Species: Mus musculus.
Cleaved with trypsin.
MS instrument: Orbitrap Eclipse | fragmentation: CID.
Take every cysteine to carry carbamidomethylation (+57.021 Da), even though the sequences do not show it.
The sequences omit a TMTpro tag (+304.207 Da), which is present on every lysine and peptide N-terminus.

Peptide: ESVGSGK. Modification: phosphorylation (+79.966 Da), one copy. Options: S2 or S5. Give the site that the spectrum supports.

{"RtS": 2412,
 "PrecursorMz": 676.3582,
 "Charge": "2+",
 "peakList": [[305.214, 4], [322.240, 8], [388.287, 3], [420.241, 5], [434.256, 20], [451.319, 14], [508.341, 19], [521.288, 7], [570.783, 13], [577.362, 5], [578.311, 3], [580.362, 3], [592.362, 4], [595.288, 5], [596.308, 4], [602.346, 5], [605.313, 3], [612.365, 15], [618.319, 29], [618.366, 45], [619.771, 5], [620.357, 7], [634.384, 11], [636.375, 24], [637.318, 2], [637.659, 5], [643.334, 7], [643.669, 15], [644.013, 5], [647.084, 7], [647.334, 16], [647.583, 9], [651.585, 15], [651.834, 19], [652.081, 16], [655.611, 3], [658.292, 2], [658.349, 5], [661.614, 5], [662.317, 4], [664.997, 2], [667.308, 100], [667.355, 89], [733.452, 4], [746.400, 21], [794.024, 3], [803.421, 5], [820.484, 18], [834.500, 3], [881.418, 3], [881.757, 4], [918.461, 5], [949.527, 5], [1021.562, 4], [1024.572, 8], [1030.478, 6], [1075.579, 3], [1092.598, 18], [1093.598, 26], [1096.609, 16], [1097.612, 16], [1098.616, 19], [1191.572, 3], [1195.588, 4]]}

Ion(s) b(2) at 521.288 and b(3) at 620.357: match for S5, no match for S2. The peptide is ESVGS(ph)GK, with the modification on S5.

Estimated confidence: high, 99%
Marked peaks: {"prec-H2O++": 667.355, "b(5)-H3PO4": 746.400, "b(1)": 434.256, "y(2)": 508.341, "y(6)-H3PO4": 820.484, "y(1)": 451.319, "y(4)-H3PO4": 634.384, "b(3)": 620.357, "b(2)": 521.288, "b(3)-H2O": 602.346, "y(6)": 918.461, "b(6)-H3PO4": 803.421, "y(3)-H3PO4": 577.362, "y(5)-H3PO4": 733.452, "a(3)": 592.362, "whole tag": 305.214}